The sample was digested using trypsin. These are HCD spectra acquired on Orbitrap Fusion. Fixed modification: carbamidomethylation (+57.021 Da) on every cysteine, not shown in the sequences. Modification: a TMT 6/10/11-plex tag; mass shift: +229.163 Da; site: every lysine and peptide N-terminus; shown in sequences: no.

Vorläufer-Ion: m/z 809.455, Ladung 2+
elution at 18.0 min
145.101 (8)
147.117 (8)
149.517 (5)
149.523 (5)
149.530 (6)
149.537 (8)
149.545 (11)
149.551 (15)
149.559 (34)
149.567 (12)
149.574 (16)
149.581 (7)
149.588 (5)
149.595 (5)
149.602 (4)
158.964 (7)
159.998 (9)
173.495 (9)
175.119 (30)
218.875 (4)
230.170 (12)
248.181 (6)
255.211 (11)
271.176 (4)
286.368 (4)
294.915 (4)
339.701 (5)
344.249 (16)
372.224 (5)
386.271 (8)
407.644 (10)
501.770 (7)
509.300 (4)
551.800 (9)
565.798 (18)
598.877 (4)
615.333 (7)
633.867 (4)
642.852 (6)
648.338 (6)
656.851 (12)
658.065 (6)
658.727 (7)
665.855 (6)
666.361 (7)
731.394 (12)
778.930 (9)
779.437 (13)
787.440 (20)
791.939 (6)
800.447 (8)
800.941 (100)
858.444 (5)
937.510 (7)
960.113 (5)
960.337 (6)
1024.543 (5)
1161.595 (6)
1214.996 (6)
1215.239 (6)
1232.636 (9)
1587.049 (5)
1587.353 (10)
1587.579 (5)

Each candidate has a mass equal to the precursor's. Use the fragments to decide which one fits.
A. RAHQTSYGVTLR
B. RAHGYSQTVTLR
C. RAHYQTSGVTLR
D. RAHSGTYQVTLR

D; RAHSGTYQVTLR.

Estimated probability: 0.99
Interpreted peaks: 800.941 = prec-NH3²⁺, 175.119 = y1, 565.798 = b8²⁺, 779.437 = y6, 656.851 = b10-H2O²⁺, 230.170 = intact tag, 1232.636 = y11, 800.447 = prec-H2O²⁺, 386.271 = b1, 501.770 = b7²⁺, 615.333 = b9²⁺, 666.361 = b10²⁺ 13C, 937.510 = y8, 1161.595 = y10, 665.855 = b10²⁺, 1024.543 = y9, 372.224 = y3-NH3, 271.176 = y2-NH3